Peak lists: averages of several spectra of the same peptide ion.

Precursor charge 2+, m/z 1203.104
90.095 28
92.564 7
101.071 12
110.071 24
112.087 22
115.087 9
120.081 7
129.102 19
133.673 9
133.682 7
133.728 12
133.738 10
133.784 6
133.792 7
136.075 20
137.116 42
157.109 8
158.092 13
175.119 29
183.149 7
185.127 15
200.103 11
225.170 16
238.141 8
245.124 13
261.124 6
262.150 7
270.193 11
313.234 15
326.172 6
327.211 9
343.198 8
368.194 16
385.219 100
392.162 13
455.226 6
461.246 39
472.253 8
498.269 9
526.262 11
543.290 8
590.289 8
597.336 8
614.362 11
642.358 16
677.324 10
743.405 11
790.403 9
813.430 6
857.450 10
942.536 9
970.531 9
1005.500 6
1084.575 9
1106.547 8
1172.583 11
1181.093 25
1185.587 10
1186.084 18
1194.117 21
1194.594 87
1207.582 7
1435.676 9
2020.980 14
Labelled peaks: [(385.219, "b3"), (1194.594, "parent-NH3 2+"), (461.246, "y4"), (175.119, "y1"), (112.087, "immonium R-NH3"), (642.358, "b6"), (368.194, "b3-NH3"), (2020.980, "y19"), (158.092, "y1-NH3"), (245.124, "y2-NH3"), (101.071, "immonium Q"), (526.262, "b5-NH3"), (200.103, "int(AQ)"), (270.193, "b2"), (614.362, "a6"), (743.405, "b7"), (857.450, "b8"), (677.324, "y6"), (970.531, "b9"), (790.403, "y7"), (942.536, "a9"), (1084.575, "b10"), (1435.676, "y13"), (590.289, "y5"), (157.109, "y1-H2O"), (543.290, "b5"), (472.253, "b4"), (1106.547, "y10"), (1207.582, "y11"), (262.150, "y2"), (1005.500, "y9"), (455.226, "b4-NH3")]
Sequence: RLDSAVTNLNNTTTNLSEAQSR
ID confidence: 0.99
Not ruled out: none found
Modifications: none | Theoretical neutral mass: 2404.1942 Da | Cleavages seen: 18 of 21 | Source protein: Flagellin (fliC, P04949) | Residues: 434-455 | Taxon: Escherichia coli

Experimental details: Species of origin: Escherichia coli. Fragmentation method: HCD.